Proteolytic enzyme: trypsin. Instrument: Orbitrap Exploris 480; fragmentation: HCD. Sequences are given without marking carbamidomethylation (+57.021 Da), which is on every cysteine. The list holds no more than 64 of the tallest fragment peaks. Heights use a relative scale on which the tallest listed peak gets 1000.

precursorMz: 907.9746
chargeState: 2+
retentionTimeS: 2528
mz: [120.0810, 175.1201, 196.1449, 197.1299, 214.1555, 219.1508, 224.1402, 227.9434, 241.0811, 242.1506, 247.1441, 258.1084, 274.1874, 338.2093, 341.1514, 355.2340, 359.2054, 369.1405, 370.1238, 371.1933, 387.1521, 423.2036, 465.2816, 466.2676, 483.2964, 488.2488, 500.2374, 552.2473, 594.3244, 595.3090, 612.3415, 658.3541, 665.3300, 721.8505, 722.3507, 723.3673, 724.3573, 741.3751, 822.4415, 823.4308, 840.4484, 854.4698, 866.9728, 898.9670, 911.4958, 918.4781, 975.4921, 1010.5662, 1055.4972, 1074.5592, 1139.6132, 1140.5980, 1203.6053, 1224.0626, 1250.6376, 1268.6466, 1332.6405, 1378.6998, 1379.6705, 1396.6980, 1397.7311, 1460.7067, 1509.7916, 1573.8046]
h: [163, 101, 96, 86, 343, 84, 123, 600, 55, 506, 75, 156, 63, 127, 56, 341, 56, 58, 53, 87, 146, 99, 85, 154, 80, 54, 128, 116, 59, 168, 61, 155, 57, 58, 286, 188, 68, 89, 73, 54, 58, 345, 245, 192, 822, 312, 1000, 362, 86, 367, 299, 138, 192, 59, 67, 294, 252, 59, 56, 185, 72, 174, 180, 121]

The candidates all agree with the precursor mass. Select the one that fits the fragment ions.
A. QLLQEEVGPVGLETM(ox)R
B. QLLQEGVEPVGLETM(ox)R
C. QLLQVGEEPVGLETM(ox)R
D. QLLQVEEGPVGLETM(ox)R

A, i.e. QLLQEEVGPVGLETM(ox)R. Matched b and y ions: 19 for A, 14 for B, 12 for C and 15 for D.

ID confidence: 99%
Fragment ions: 175.1201 y(1), 197.1299 internal PV, 214.1555 a(2), 224.1402 b(2)-H2O, 242.1506 b(2), 258.1084 internal QE, 338.2093 b(3)-NH3, 355.2340 b(3), 359.2054 y(3)-CH4SO, 369.1405 internal QEE-H2O, 371.1933 internal LQE, 387.1521 internal QEE, 423.2036 y(3), 465.2816 b(4)-H2O, 466.2676 b(4)-NH3, 483.2964 b(4), 488.2488 y(9)++, 500.2374 internal LQEE, 552.2473 y(4), 594.3244 b(5)-H2O, 595.3090 b(5)-NH3, 612.3415 b(5), 658.3541 y(6)-CH4SO, 665.3300 y(5), 721.8505 y(13)-H2O++, 722.3507 y(6), 723.3673 b(6)-H2O, 724.3573 b(6)-NH3, 741.3751 b(6), 822.4415 b(7)-H2O, 823.4308 b(7)-NH3, 840.4484 b(7), 854.4698 y(8)-CH4SO, 898.9670 prec-H2O++, 911.4958 y(9)-CH4SO, 918.4781 y(8), 975.4921 y(9), 1010.5662 y(10)-CH4SO, 1074.5592 y(10), 1139.6132 y(11)-CH4SO, 1203.6053 y(11), 1268.6466 y(12)-CH4SO, 1332.6405 y(12), 1460.7067 y(13), 1509.7916 y(14)-CH4SO, 1573.8046 y(14)